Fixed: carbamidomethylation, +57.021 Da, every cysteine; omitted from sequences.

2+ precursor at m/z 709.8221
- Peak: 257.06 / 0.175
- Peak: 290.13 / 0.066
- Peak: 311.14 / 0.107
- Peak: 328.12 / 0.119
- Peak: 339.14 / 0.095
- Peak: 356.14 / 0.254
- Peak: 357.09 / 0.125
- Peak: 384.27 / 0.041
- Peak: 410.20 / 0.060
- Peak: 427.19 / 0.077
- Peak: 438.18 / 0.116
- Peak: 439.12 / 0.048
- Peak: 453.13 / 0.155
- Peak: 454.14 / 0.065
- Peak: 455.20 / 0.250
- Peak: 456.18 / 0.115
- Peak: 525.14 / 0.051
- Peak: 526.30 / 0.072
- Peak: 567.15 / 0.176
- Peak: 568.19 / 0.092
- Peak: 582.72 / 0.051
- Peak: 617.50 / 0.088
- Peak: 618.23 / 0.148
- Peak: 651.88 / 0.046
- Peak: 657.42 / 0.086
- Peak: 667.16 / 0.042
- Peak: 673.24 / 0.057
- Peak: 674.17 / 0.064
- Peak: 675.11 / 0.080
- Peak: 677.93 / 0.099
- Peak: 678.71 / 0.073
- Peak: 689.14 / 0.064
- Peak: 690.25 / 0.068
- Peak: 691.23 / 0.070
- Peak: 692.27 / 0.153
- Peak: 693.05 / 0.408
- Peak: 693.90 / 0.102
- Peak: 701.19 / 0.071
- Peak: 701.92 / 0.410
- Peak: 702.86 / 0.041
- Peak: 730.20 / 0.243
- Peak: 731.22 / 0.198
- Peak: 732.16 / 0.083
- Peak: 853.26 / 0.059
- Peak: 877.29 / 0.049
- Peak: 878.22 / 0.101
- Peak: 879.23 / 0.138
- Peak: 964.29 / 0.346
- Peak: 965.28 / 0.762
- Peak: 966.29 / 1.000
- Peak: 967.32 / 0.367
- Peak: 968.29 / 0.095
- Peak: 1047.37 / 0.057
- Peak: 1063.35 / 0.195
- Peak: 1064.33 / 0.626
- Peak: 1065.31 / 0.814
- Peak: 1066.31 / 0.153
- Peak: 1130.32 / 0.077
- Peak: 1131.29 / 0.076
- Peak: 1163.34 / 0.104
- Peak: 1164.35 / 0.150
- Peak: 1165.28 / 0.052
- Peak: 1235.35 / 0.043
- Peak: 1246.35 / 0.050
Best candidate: ANAVVSM[Oxidation]YNYDR [very strong, 99%]
Formula: C60H91N17O21S
Theoretical neutral mass: 1417.6296 Da
Cleavages seen: 10 of 11
Explained peaks: b9 966.29 | b9 isotope 967.32 | y7 964.29 | b4 356.14 | b5 455.20 | y5 730.20 | y8 1063.35 | y4 567.15 | b3 257.06 | y3 453.13 | a4 328.12 | b5-NH3 438.18 | b4-NH3 339.14 | y10 2+ 617.50 | a5 427.19 | y2 290.13 | y3 isotope 454.14 | b7 689.14 | y11 2+ 674.17 | b6-NH3 525.14 | y6 877.29

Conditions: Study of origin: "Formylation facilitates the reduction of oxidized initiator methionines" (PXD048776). This one is from Escherichia coli. Sample conditions: method: C18 nanoLC, Orbitrap Fusion Lumos, positive mode, DDA CID. Digestion: trypsin. Fragmentation was done with CID. Fragment tolerance: 0.5 m/z.